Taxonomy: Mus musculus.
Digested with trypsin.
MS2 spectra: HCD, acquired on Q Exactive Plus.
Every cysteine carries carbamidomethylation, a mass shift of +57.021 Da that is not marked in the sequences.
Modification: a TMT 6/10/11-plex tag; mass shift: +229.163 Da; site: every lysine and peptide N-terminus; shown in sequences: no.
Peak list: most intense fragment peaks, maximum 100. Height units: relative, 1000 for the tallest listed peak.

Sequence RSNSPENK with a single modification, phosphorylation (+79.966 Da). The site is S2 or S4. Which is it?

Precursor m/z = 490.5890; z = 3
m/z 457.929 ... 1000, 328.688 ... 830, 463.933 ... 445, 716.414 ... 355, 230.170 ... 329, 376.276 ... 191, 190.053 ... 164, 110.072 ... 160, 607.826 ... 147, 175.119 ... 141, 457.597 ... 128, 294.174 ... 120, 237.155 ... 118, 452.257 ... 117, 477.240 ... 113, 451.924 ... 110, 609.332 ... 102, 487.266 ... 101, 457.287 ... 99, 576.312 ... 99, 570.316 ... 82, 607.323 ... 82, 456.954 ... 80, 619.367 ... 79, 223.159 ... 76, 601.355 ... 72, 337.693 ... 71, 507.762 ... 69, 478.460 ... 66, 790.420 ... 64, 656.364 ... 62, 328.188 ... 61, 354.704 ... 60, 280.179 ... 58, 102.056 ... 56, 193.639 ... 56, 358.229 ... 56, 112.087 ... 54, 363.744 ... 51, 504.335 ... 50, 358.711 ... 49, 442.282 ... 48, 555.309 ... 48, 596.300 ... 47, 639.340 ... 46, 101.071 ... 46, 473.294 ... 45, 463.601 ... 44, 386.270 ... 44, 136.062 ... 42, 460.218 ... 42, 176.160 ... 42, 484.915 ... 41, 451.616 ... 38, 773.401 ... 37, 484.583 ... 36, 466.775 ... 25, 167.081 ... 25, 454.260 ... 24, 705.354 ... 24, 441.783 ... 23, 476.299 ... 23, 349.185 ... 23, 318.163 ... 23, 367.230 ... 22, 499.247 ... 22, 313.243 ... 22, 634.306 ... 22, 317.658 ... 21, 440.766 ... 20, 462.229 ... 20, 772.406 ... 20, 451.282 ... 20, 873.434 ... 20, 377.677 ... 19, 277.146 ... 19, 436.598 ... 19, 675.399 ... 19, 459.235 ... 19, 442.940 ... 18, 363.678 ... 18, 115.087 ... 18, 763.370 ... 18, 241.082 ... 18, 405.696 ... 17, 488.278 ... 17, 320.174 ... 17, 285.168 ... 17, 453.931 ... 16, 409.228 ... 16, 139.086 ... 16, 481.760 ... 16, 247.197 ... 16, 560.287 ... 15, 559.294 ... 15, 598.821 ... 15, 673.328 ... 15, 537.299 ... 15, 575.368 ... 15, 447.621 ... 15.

What is seen for b2++ at 237.155 and b3++ at 294.174 fits S4 and does not fit S2. Localized to S4: RSNS(ph)PENK.

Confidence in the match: 98%
Matched peaks: 102.06 immonium E, 112.09 immonium R-NH3, 193.64 b1++, 230.17 tag ion, 237.16 b2++, 285.17 b3-H2O++, 294.17 b3++, 328.69 b4-H3PO4++, 358.71 y4++, 376.28 y1, 377.68 b4++, 386.27 b1, 457.93 prec-H3PO4+++, 473.29 b2, 484.58 prec-H2O+++, 484.92 prec-NH3+++, 570.32 b3-NH3, 601.36 y3-H2O, 619.37 y3, 656.36 b4-H3PO4, 716.41 y4
Likely co-fragmented peptide: QEM(ox)QEVQSSR/3 at m/z 489.57, with 175.12 y1, 349.19 y3, 477.24 y4, 576.31 y5, 634.31 b3, 705.35 y6